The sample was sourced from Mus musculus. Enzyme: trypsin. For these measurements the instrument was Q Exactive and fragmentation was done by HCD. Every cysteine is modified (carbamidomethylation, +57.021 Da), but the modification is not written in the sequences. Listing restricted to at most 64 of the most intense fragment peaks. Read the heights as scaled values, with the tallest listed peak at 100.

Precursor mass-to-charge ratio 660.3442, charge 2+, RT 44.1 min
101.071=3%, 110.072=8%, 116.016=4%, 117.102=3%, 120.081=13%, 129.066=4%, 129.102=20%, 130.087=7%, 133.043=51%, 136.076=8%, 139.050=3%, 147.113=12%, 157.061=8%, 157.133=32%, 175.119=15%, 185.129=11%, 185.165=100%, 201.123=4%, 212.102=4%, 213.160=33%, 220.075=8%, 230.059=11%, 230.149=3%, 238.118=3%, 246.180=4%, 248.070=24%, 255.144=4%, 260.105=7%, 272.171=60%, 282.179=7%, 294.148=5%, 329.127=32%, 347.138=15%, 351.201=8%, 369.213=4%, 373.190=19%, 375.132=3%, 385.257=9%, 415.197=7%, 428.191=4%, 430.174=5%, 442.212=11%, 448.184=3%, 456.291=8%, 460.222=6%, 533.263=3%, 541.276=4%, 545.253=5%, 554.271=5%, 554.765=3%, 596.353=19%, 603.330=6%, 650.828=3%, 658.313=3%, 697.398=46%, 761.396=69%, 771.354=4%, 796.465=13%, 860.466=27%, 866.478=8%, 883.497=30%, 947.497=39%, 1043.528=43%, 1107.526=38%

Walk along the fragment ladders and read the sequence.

Precursor neutral mass is 1318.674 Da (m/z 660.3442, charge state 2+).

In the y series, reading runs from the C-terminus and begins at water plus a proton (19.018):
y1 175.119: +156.101 = R
y2 272.171: +97.052 = P
y3 385.257: +113.086 = L/I
y4 456.291: +71.034 = A
y5 603.330: +147.039 = M(+15.99)
y7 761.396: +158.066 = maybe A + S, or G + T; order not shown
y8 860.466: +99.070 = V
y9 947.497: +87.031 = S
y10 1107.526: +160.029 = C(+57.02)
Subtracting the last y ion from MH+: 212.16 = maybe L/I + V; order not shown

b series, N-terminal residue first, counted from a proton (1.007):
b2 213.160: +212.153 = maybe L/I + V; order not shown
b3 373.190: +160.030 = C(+57.02)
b4 460.222: +87.032 = S

Partial sequence: (212.153 Da)CSV(158.066 Da)M[+15.9949]ALPR. Each L may be isoleucine.

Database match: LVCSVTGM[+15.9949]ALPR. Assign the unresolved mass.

LV accounts for the 212.153 gap (calc. 212.152).
TG accounts for the 158.066 gap (calc. 158.069).
Its calculated mass is 1318.674 Da, and the precursor gives 1318.674.

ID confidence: high
Peak annotations:
133.043 C(cam) immonium
157.133 int AL-CO
175.119 y1
185.129 int AL
185.165 a2
201.123 int VT
213.160 b2
220.075 int CS-CO
230.059 int CS-H2O
248.070 int CS
255.144 y2-NH3
260.105 int VC
272.171 y2
282.179 int ALP
329.127 int VCS-H2O
347.138 int VCS
373.190 b3
385.257 y3
442.212 b4-H2O
448.184 int CSVT
456.291 y4
460.222 b4
541.276 b5-H2O
554.271 y10++
596.353 y6-CH4SO
603.330 y5
697.398 y7-CH4SO
761.396 y7
796.465 y8-CH4SO
860.466 y8
883.497 y9-CH4SO
947.497 y9
1043.528 y10-CH4SO
1107.526 y10